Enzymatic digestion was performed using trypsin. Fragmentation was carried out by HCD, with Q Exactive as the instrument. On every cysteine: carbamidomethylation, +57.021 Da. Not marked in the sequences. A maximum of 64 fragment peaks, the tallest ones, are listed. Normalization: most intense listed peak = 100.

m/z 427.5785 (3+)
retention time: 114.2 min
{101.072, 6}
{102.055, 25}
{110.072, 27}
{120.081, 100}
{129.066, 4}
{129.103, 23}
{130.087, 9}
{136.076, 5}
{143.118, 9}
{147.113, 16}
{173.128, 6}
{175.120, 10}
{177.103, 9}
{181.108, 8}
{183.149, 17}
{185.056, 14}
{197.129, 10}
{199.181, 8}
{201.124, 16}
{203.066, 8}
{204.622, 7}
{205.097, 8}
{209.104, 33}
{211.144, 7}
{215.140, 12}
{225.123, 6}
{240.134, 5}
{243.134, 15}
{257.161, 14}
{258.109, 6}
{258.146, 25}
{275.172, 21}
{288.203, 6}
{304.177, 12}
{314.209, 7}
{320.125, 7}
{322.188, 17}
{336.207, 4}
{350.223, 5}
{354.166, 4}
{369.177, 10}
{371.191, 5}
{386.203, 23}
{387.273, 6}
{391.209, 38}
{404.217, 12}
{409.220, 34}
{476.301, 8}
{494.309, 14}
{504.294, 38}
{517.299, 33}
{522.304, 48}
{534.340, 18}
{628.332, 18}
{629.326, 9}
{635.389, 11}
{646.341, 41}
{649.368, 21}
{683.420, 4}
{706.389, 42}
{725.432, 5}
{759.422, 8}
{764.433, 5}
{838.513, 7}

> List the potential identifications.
{"HALSLLELEQK": "almost certain, 99%"}

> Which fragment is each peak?
522.304: b5+, 646.341: y5+, 504.294: b5-H2O+, 391.209: b4-H2O+, 409.220: b4+, 517.299: y4+, 209.104: b2+, 110.072: H immonium, 258.146: y2-NH3+, 102.055: E immonium, 386.203: y3-H2O+, 129.103: y1-H2O+, 275.172: y2+, 628.332: y5-H2O+, 322.188: b3+, 201.124: int(LS), 147.113: y1+, 243.134: int(LE), 257.161: y2-H2O+, 494.309: a5+, 304.177: b3-H2O+, 404.217: y3+, 215.140: int(LE-CO), 635.389: b6+, 130.087: y1-NH3+, 759.422: y6+, 181.108: a2+, 314.209: int(LSL), 173.128: int(LS-CO), 101.072: Q immonium, 258.109: int(EQ), 225.123: int(LE-H2O), 371.191: int(LEQ), 764.433: b7+

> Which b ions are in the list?
b2, b3, b4, b5, b6 and b7.

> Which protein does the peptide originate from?
Peroxisomal biogenesis factor 3 (PEX3, A0A8V0XIS4, Gallus gallus), residues 198 to 208.

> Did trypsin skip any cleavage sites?
Missed sites: 0.

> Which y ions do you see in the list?
y1, y2, y3, y4, y5 and y6.